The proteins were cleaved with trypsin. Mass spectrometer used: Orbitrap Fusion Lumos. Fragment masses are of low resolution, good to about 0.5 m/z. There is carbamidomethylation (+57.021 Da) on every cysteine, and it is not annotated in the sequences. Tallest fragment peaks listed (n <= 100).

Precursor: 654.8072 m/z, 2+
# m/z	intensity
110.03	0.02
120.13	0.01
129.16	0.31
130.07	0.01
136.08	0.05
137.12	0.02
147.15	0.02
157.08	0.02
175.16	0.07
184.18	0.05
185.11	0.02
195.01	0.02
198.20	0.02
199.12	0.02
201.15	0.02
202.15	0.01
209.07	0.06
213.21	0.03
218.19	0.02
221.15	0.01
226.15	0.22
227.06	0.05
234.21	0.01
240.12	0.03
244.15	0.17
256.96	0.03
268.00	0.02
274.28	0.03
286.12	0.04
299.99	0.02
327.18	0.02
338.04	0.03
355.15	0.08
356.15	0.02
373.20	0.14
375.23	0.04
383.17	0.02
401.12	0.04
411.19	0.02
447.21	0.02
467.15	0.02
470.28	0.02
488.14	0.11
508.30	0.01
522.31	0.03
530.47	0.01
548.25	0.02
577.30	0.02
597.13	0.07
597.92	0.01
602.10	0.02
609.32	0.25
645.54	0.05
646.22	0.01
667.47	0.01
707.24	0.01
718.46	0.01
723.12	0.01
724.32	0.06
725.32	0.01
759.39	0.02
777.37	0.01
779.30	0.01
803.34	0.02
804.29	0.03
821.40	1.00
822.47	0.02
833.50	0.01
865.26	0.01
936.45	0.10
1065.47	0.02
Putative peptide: DKEDPDSFTVR - 99%
Chemical formula: C55H85N15O22
Calculated mass: 1307.5994 Da
Mass error: +0.4 ppm
Cleavages seen: 9 of 10
Neutral mass: 1307.600 Da
Peak assignments: 175.16 (y1) | 226.15 (b2-H2O) | 244.15 (b2) | 274.28 (y2) | 355.15 (b3-H2O) | 373.20 (b3) | 375.23 (y3) | 411.19 (y7^2) | 488.14 (b4) | 522.31 (y4) | 609.32 (y5) | 724.32 (y6) | 725.32 (y6 13C) | 821.40 (y7) | 822.47 (y7 13C) | 936.45 (y8)